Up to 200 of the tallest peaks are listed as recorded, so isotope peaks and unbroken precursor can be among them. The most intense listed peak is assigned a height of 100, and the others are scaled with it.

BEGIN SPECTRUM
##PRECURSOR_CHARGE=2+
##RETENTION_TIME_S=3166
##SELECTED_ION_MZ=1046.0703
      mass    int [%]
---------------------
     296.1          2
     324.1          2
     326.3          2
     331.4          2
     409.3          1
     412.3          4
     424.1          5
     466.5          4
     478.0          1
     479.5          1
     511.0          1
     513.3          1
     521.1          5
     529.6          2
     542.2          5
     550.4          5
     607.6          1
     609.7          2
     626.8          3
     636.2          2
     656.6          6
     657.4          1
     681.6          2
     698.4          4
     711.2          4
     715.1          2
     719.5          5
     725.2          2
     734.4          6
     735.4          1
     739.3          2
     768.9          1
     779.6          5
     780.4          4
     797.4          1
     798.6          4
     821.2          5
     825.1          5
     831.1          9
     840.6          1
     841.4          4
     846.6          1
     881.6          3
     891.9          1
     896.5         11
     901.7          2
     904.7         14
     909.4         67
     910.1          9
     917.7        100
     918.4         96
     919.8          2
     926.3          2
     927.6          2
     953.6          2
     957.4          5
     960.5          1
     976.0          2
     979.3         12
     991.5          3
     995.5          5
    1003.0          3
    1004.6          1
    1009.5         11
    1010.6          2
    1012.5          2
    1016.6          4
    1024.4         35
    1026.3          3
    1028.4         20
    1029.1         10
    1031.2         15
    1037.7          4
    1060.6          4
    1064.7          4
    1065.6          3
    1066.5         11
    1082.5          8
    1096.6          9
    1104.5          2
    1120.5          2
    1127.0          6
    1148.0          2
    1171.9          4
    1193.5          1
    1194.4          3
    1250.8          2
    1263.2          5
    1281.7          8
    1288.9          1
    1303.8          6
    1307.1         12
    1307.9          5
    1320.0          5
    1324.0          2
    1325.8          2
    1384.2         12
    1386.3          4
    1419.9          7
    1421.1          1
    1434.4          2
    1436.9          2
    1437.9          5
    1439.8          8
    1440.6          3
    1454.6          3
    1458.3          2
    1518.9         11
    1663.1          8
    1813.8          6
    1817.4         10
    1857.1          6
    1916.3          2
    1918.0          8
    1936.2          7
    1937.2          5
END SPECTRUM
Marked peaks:
mz,ion
698.4,y5
797.4,y6
995.5,y8
1082.5,y9
825.1,y14 2+
917.7,y16 2+
1009.5,b10
1096.6,b11
1064.7,y9-H2O
1419.9,y12-NH3
1518.9,y13-NH3
991.5,b10-H2O
1010.6,b10 M+1
Proposed peptide: AADQGLVILQSPTVGYFRR
Certainty: 99%
Mods: none
Formula: C94H151N27O27
Calculated mass: 2090.1273 Da
Precursor mass error: -0.6 ppm
Bonds covered: 6 of 18
Order not fixed by the main ion series: A1-D3, Q4-G5, L6-Q10, P12-T13, G15-R19

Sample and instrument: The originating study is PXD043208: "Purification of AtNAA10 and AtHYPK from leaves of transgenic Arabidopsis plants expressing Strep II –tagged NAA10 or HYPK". In terms of species, the sample is from Arabidopsis thaliana. Sample details: material: leaf; time: 6 weeks after germination; medium: soil, short-day; extract: Strep-Tactin XT affinity pull-down eluate. Proteolysis was carried out with trypsin. Acquired on Q Exactive HF with CID. Fragments were measured at unit resolution, so match them within 0.5 m/z.